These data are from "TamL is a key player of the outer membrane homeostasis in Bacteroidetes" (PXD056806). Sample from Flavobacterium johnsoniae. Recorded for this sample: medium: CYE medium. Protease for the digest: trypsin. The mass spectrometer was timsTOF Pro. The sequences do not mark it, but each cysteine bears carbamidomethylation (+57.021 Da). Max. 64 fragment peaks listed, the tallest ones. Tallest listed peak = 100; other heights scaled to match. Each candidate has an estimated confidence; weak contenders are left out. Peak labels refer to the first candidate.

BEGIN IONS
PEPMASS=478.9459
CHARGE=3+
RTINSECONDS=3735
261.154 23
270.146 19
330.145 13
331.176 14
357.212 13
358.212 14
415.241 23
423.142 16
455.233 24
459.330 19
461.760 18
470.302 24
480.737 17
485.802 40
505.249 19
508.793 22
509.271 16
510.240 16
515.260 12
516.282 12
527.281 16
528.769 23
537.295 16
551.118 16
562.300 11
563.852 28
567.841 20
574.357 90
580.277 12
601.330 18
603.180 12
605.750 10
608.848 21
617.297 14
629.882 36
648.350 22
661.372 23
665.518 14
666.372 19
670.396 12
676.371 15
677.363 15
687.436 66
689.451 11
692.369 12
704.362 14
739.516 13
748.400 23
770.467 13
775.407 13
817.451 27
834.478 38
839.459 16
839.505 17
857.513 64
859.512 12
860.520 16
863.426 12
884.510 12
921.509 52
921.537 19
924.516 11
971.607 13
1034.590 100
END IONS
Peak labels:
1034.590 → y9
574.357 → y5
687.436 → y6
857.513 → y8-CH4SO
921.509 → y8
834.478 → y7
817.451 → y7-NH3
661.372 → y12++
748.400 → b7
508.793 → y9-H2O++
608.848 → y11-H2O++
459.330 → y4
357.212 → internal IDK
Ranked matches:
1. LSTVISM(ox)IDKLAK | high, 99%
Mods: oxidation on M7
Formula: C63H115N15O20S
Mass error: -0.3 ppm
Explained intensity: 40%
From protein: Small ribosomal subunit protein bS20 (rpsT, A5FA35)
Stretches of unproven order: S2-V4, K10-K13